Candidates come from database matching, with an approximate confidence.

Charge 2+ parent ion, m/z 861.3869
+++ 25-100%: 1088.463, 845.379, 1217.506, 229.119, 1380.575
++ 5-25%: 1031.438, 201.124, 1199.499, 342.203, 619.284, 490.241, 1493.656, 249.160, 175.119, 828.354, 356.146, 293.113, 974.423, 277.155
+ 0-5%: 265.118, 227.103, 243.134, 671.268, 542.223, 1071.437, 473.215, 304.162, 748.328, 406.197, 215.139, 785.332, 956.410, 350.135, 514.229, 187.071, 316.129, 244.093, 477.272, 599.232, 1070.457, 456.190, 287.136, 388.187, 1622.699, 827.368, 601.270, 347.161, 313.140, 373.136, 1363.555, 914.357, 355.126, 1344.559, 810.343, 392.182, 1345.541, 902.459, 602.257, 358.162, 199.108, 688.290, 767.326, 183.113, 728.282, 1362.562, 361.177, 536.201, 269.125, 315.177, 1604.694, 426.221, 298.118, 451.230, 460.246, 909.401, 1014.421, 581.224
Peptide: VELYEGGEPEEWER
Assignment confidence: 99%
PTMs: none | Theoretical neutral mass: 1720.7580 Da | Share of listed intensity explained: 94%
Peak identities: {"1088.463": "y(9)", "845.379": "y(6)", "1217.506": "y(10)", "229.119": "b(2)", "1380.575": "y(11)", "1031.438": "y(8)", "201.124": "a(2)", "1199.499": "y(10)-H2O", "342.203": "b(3)", "619.284": "y(4)", "490.241": "y(3)", "1493.656": "y(12)", "249.160": "LY-CO internal", "175.119": "y(1)", "828.354": "y(6)-NH3", "356.146": "EPE internal", "293.113": "YE internal", "974.423": "y(7)", "277.155": "LY internal", "265.118": "YE-CO internal", "227.103": "EP internal", "243.134": "EL internal", "671.268": "PEEWE internal", "542.223": "PEEW internal", "1071.437": "y(9)-NH3", "473.215": "y(3)-NH3", "304.162": "y(2)", "748.328": "y(5)", "406.197": "ELY internal", "215.139": "EL-CO internal", "956.410": "y(7)-H2O", "350.135": "YEG internal", "187.071": "EG internal", "316.129": "EW internal", "244.093": "EGG internal", "1070.457": "y(9)-H2O", "287.136": "y(2)-NH3", "388.187": "ELY-H2O internal", "1622.699": "y(13)", "827.368": "y(6)-H2O", "601.270": "y(4)-H2O", "373.136": "EGGE internal", "1363.555": "y(11)-NH3", "602.257": "y(4)-NH3", "199.108": "EP-CO internal", "1362.562": "y(11)-H2O", "1604.694": "y(13)-H2O", "298.118": "EW-H2O internal", "1014.421": "y(8)-NH3"}

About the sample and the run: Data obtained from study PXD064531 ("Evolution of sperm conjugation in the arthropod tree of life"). The enzyme used for digestion was trypsin. Instrument used: Orbitrap Fusion Lumos.